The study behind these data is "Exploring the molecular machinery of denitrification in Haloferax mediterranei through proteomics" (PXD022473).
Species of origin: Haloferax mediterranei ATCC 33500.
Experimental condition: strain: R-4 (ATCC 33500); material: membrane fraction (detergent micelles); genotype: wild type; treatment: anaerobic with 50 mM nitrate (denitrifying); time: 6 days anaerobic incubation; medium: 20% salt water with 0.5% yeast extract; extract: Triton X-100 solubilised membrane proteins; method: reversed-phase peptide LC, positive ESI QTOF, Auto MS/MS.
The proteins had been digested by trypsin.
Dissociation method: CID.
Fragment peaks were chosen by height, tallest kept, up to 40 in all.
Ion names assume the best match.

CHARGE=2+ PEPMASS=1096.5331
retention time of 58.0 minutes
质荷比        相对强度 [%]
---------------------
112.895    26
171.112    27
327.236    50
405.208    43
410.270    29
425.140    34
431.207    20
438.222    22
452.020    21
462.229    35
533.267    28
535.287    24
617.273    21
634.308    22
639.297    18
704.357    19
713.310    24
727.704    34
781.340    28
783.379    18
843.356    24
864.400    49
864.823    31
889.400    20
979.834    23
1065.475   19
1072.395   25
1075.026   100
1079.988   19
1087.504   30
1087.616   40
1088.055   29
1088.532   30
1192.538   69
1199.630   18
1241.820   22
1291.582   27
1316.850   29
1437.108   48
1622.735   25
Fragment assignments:
* 405.208 = y(3) +ETR
* 462.229 = y(4) +G
* 533.267 = y(5) +A
* 634.308 = y(6) +T
* 864.400 = y(8) +TE
* 1192.538 = y(11) +QAE
* 1622.735 = y(14) +C(cam)K(carb)V
* 1199.630 = b(11)
* 431.207 = int. C(cam)K(carb)V
Shortlist:
1. ALGINTC(cam)K(carb)VQAETETAGETR | unlikely, 35%
Neutral mass: 2191.052 Da